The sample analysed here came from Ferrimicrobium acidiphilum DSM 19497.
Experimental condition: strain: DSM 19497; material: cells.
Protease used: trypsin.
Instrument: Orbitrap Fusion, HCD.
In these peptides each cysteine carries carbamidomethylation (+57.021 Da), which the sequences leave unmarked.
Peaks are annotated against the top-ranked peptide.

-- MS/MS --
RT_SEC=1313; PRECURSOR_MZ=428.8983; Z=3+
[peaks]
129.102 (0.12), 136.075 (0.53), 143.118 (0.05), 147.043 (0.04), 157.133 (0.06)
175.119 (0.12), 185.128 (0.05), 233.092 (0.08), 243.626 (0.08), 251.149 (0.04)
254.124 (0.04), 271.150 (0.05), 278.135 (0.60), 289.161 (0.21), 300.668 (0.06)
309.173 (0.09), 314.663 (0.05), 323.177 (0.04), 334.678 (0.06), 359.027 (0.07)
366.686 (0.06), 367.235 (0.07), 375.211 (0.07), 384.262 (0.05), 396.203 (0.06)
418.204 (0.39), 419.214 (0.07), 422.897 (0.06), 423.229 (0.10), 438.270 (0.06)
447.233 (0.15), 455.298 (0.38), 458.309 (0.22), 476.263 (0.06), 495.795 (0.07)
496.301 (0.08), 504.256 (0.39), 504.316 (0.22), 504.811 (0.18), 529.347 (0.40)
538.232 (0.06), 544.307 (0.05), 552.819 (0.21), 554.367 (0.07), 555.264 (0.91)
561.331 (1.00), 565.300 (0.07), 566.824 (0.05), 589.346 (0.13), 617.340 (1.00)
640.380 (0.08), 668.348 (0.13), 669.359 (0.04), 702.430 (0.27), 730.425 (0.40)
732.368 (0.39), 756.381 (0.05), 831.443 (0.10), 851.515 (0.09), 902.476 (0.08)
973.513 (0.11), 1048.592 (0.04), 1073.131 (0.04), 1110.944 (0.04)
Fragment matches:
175.12 → y1
243.63 → b4-H2O++
251.15 → internal IH
271.15 → y2-H2O
278.14 → y4++
289.16 → y2
309.17 → b5++
334.68 → y5++
375.21 → b3
418.20 → y3
422.90 → prec-H2O+++
476.26 → a4
504.26 → b4
538.23 → y4-NH3
555.26 → y4
589.35 → a5
617.34 → b5
668.35 → y5
702.43 → a6
730.43 → b6
Top hit: RFAELIHENR
Estimated confidence: confident, 99%
Other contenders: none
PTMs: none
Chemical formula: C56H89N19O16
Matched intensity: 47%
Bonds covered: 7 of 9
Observed mass: 1283.673 Da
Order not shown by the fragments: R1-A3